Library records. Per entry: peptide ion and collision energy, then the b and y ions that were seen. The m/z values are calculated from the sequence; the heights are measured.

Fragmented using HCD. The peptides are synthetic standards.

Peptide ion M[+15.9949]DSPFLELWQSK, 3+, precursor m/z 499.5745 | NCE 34
mass_to_charge 617.8270; i 100; id y10²⁺
mass_to_charge 574.3110; i 66; id y9²⁺
mass_to_charge 675.3405; i 49; id y11²⁺
mass_to_charge 263.0696; i 30; id b2
mass_to_charge 147.1128; i 9; id y1
mass_to_charge 350.1017; i 6; id b3

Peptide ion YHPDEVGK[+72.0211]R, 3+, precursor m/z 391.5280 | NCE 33
mass_to_charge 432.2565; i 100; id y3
mass_to_charge 301.1295; i 61; id b2
mass_to_charge 175.1190; i 21; id y1
mass_to_charge 642.2518; i 13; id b5
mass_to_charge 531.3250; i 11; id y4
mass_to_charge 513.2092; i 8; id b4
mass_to_charge 375.2350; i 8; id y2
mass_to_charge 216.6319; i 3; id y3²⁺
mass_to_charge 188.1212; i 2; id y2²⁺
mass_to_charge 775.3945; i 1; id y6
mass_to_charge 266.1661; i 1; id y4²⁺
mass_to_charge 257.1082; i 1; id b4²⁺
mass_to_charge 398.1823; i 1; id b3
mass_to_charge 660.3675; i 1; id y5
mass_to_charge 321.6295; i 1; id b5²⁺

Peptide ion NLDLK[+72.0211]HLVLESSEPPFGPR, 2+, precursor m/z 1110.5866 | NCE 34
mass_to_charge 175.1190; i 100; id y1
mass_to_charge 1215.6005; i 81; id y11
mass_to_charge 670.3671; i 62; id y6
mass_to_charge 1427.7529; i 50; id y13
mass_to_charge 1314.6688; i 49; id y12
mass_to_charge 228.1343; i 42; id b2
mass_to_charge 1102.5164; i 42; id y10
mass_to_charge 1564.8118; i 37; id y14
mass_to_charge 343.1612; i 25; id b3
mass_to_charge 973.4738; i 24; id y9
mass_to_charge 656.3614; i 22; id b5
mass_to_charge 272.1717; i 21; id y2

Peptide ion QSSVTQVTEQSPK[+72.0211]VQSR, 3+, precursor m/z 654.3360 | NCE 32
mass_to_charge 786.4468; i 100; id y6
mass_to_charge 175.1190; i 89; id y1
mass_to_charge 873.4789; i 64; id y7
mass_to_charge 393.7271; i 53; id y6²⁺
mass_to_charge 489.2780; i 33; id y4
mass_to_charge 437.2431; i 18; id y7²⁺
mass_to_charge 390.2096; i 15; id y3
mass_to_charge 631.3046; i 14; id b6
mass_to_charge 730.3730; i 14; id b7
mass_to_charge 1001.5374; i 13; id y8
mass_to_charge 689.3940; i 13; id y5
mass_to_charge 616.3175; i 13; id y10²⁺
mass_to_charge 503.2460; i 10; id b5
mass_to_charge 262.1510; i 8; id y2
mass_to_charge 402.1983; i 8; id b4
mass_to_charge 1130.5801; i 8; id y9
mass_to_charge 850.4285; i 6; id b15²⁺
mass_to_charge 216.0979; i 5; id b2
mass_to_charge 345.2007; i 4; id y5²⁺
mass_to_charge 1231.6277; i 3; id y10
mass_to_charge 1330.6962; i 2; id y11
mass_to_charge 916.9711; i 1; id y16²⁺

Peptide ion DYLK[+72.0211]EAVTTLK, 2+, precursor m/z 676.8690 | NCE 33
mass_to_charge 761.4404; i 100; id y7
mass_to_charge 961.5565; i 94; id y8
mass_to_charge 279.0975; i 75; id b2
mass_to_charge 632.3978; i 45; id y6
mass_to_charge 462.2922; i 37; id y4
mass_to_charge 1074.6405; i 36; id y9
mass_to_charge 361.2445; i 20; id y3
mass_to_charge 147.1128; i 19; id y1
mass_to_charge 561.3607; i 19; id y5
mass_to_charge 481.2819; i 15; id y8²⁺
mass_to_charge 260.1969; i 14; id y2
mass_to_charge 537.8239; i 14; id y9²⁺
mass_to_charge 392.1816; i 11; id b3
mass_to_charge 592.2977; i 5; id b4
mass_to_charge 792.3774; i 4; id b6
mass_to_charge 721.3403; i 2; id b5